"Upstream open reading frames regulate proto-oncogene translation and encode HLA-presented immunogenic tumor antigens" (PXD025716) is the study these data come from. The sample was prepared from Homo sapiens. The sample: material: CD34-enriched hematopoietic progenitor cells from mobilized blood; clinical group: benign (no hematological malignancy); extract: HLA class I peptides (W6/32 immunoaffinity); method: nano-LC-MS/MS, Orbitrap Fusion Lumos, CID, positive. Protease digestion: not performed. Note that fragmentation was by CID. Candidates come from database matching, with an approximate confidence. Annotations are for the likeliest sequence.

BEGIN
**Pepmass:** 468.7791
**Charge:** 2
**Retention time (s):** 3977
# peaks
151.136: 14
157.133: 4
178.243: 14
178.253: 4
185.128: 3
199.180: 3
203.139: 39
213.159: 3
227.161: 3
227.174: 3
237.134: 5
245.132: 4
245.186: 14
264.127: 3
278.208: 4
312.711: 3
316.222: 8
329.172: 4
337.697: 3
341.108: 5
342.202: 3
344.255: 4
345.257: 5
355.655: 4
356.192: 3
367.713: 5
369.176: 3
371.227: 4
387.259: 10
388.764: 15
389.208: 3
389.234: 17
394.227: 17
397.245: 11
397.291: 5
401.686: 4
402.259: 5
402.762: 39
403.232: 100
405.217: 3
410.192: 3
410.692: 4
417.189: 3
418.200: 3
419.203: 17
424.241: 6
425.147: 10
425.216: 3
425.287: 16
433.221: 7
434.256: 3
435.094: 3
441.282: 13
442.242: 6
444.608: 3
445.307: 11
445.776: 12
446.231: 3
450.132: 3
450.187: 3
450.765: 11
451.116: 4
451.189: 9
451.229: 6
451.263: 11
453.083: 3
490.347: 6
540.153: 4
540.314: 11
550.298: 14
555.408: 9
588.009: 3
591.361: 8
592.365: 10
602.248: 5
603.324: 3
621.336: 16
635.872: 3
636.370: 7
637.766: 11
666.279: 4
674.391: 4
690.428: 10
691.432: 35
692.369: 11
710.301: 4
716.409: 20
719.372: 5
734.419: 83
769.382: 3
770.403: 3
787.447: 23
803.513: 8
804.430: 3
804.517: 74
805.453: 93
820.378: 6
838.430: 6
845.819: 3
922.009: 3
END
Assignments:
| m/z | ion |
|---|---|
| 203.139 | y2 +AL |
| 316.222 | y3 +L |
| 387.259 | y4 +A |
| 550.298 | b5 |
| 621.336 | b6 +A |
| 734.419 | b7 +L |
| 367.713 | b7²⁺ |
| 805.453 | b8 +A |
| 403.232 | b8²⁺ |
| 185.128 | y2-H2O |
| 419.203 | b4-H2O |
| 603.324 | b6-H2O |
| 716.409 | b7-H2O |
| 787.447 | b8-H2O |
| 394.227 | b8-H2O²⁺ |
Assignment: EHLGLALAL - confident
PTMs: none
Formula: C43H73N11O12
Calculated mass: 935.5440 Da
Precursor error: -0.4 ppm
Matched intensity: 41%
Bond coverage: 4 of 8
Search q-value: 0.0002
Order not fixed by the main ion series: E1-L5